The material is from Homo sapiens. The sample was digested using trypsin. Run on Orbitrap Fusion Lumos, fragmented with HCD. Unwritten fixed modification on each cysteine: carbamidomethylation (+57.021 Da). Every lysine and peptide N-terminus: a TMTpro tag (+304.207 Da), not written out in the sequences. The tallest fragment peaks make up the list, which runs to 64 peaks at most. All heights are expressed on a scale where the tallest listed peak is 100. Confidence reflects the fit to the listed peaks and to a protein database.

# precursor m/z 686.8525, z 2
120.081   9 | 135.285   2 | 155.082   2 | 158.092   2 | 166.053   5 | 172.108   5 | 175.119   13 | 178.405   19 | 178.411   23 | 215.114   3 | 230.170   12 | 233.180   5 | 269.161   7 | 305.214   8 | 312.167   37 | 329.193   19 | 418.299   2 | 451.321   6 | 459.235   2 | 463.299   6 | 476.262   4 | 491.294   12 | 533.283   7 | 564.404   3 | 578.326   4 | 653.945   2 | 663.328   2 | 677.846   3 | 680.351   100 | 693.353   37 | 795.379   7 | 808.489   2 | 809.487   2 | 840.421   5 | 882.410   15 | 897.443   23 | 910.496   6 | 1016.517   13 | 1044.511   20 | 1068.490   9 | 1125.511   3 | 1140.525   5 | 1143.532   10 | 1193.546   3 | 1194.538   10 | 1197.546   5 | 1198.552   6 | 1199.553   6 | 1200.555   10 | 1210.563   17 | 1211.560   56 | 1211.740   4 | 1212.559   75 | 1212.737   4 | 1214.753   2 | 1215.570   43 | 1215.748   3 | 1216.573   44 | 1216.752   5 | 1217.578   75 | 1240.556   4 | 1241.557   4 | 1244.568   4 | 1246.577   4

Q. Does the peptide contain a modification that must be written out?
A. Modifications to report: none.

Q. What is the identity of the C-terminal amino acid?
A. Arginine, written R.

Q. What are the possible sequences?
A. WSDFGFPGR
Probability: 0.99

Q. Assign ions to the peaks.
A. 680.351 y6; 312.167 y3-NH3; 693.353 b3; 897.443 b5; 1044.511 b6; 329.193 y3; 882.410 y8; 175.119 y1; 1016.517 a6; 491.294 b1; 120.081 imm F; 305.214 tag ion; 533.283 y5; 795.379 y7; 463.299 a1; 840.421 b4; 578.326 b2; 476.262 y4; 215.114 y2-NH3; 677.846 precursor-H2O++; 158.092 y1-NH3; 459.235 y4-NH3; 663.328 y6-NH3

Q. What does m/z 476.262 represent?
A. That peak, m/z 476.262, is y4: the last 4 residues (FPGR), charge 1+.

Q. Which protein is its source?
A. HSPB1-associated protein 1 (HSPBAP1, Q96EW2), residues 148 to 156.